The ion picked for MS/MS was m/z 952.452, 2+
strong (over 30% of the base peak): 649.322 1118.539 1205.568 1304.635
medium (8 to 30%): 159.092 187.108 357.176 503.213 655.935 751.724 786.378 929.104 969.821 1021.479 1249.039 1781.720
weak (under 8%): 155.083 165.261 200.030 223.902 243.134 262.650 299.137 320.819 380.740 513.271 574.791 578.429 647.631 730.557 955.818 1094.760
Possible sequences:
1. GGELGWVSPGDTVPEFEK - high
Modifications: none; Calculated monoisotopic mass: 1902.9000 Da; Explained intensity: 71%; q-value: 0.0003; Protein match: Chaperone SurA (surA, A0A2K8U4R0); Taxon: Candidatus Thiodictyon; Observed mass: 1902.889 Da; Residues whose order the peaks leave open: G1-L4, G5-W6, G10-V13, P14-K18
Fragment annotation: 155.083 is internal-PG, 159.092 is imm W, 187.108 is internal-VS, 243.134 is internal-EL, 357.176 is b4, 503.213 is internal-PEFE, 649.322 is y5, 786.378 is b8, 1021.479 is y9, 1118.539 is y10, 1205.568 is y11, 1304.635 is y12

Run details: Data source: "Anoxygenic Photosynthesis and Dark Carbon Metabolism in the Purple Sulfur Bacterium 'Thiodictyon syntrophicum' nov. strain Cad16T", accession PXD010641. The sample was taken from Candidatus Thiodictyon syntrophicum str. Cad16. Recorded for this sample: strain: Cad16T; genome: GCA_002813775.1; material: cells from in situ dialysis bag culture; medium: autotrophic Pfennig's medium II; setting: Lake Cadagno chemocline, in situ. Protein cleavage by trypsin. Note that the data were acquired on Q Exactive with HCD fragmentation.